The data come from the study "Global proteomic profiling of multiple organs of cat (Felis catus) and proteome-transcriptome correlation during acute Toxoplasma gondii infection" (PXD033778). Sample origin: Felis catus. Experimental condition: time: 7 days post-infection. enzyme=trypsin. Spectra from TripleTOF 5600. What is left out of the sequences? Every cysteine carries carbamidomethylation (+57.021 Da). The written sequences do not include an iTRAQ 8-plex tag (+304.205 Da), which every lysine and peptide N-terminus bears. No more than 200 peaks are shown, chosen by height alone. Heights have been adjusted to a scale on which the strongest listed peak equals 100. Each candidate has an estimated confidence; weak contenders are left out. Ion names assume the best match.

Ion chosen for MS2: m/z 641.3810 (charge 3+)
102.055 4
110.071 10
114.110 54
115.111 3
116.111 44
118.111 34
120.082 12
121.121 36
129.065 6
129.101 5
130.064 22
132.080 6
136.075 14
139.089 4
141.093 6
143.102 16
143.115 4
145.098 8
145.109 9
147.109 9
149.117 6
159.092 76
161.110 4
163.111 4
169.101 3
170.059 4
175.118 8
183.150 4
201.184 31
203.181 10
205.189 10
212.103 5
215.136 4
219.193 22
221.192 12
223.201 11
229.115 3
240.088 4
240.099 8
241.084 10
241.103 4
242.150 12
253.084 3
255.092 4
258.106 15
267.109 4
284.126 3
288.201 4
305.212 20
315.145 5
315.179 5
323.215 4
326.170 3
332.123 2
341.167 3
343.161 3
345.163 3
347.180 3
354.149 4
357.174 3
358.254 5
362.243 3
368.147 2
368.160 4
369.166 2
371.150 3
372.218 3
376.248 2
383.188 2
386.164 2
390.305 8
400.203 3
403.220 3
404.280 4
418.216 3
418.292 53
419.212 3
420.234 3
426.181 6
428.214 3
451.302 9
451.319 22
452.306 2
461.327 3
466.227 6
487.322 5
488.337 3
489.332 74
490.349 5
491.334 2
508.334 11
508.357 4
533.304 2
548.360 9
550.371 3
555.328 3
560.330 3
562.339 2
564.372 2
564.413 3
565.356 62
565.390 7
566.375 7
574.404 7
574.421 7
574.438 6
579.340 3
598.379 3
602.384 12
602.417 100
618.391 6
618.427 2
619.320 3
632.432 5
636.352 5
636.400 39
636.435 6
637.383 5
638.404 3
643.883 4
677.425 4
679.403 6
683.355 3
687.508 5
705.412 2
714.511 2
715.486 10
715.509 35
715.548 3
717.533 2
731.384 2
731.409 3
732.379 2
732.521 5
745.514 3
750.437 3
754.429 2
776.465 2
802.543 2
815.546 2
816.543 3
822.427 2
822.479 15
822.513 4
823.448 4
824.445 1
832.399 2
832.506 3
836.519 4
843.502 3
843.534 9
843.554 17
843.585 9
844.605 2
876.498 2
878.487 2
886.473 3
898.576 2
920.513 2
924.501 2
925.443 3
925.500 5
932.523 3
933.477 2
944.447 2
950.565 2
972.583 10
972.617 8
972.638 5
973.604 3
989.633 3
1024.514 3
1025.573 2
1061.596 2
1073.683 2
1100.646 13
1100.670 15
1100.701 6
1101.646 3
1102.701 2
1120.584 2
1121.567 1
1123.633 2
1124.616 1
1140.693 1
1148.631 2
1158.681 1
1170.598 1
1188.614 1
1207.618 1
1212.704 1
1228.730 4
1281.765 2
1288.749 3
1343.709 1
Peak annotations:
- 451.319: y1+
- 508.334: y2+
- 565.356: y3+
- 636.400: y4+
- 822.479: y5+
- 1207.618: y8+
- 418.292: b1+
- 489.332: b2+
- 602.417: b3+
- 715.509: b4+
- 843.554: b5+
- 972.617: b6+
- 1100.670: b7+
- 618.391: y4-H2O+
- 390.305: a1+
- 574.421: a3+
- 687.508: a4+
- 129.065: internal AG
- 240.099: internal QE-H2O
- 242.150: internal LQ
- 258.106: internal QE
- 315.145: internal QW
- 386.164: internal QEQ
- 102.055: immonium E
- 159.092: immonium W
- 305.212: whole tag
- 114.110: reporter
- 115.111: reporter
- 116.111: reporter
- 118.111: reporter
- 121.121: reporter
What it could be:
1) LALLQEQWAGGK, near certain
Formula: C74[13C]14H144N22[15N]2O23 | Error: -1.8 ppm | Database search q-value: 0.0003 | Taxon: Felis catus | Neutral mass: 1921.121 Da